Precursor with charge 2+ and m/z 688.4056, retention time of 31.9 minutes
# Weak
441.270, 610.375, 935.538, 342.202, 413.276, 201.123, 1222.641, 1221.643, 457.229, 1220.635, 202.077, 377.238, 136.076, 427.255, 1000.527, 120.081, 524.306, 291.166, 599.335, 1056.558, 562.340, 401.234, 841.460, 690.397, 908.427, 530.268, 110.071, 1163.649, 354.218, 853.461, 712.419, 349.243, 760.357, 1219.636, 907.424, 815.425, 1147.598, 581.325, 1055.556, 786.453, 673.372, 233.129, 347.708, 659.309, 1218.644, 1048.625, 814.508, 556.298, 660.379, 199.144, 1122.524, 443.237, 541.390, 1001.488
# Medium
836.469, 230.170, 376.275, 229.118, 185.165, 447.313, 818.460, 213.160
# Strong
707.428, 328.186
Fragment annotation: 376.28 y1 +K[TMT6plex], 447.31 y2 +A, 610.38 y3 +Y, 707.43 y4 +P, 836.47 y5 +E, 935.54 y6 +V, 1048.63 y7 +L, 1163.65 y8 +D, 213.16 b2 +VI, 328.19 b3 +D, 441.27 b4 +L, 1000.53 b9, 690.40 y4-17, 818.46 y5-18, 185.17 a2, 413.28 a4, 201.12 ID-28 internal, 229.12 ID internal, 342.20 IDL internal, 457.23 DLVE internal, 136.08 Y immonium, 230.17 intact tag
Sequence: VIDLVEPYAK[TMT6plex]
Reliability: 99%
Other possibilities: none in contention
Elemental formula: C62[13C]4H107N12[15N]O18
Calculated monoisotopic mass: 1374.7962 Da
Precursor error: +0.4 ppm
Intensity explained: 74%
Backbone bonds with an ion: 8 of 9
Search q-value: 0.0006
Protein match: ATP synthase subunit beta (atpD, A0A1Z3W0T5)
Protein positions: 138-147
Measured neutral mass: 1374.797 Da
Order not fixed by the main ion series: V1-I2

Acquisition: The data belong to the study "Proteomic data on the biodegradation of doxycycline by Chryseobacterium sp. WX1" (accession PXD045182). The biological material was derived from Chryseobacterium sp. P567. The sample: strain: WX1; material: cells; time: 24 h; medium: doxycycline degradation medium. Protease for the digest: trypsin. For these measurements the instrument was Orbitrap Exploris 480 and fragmentation was done by HCD.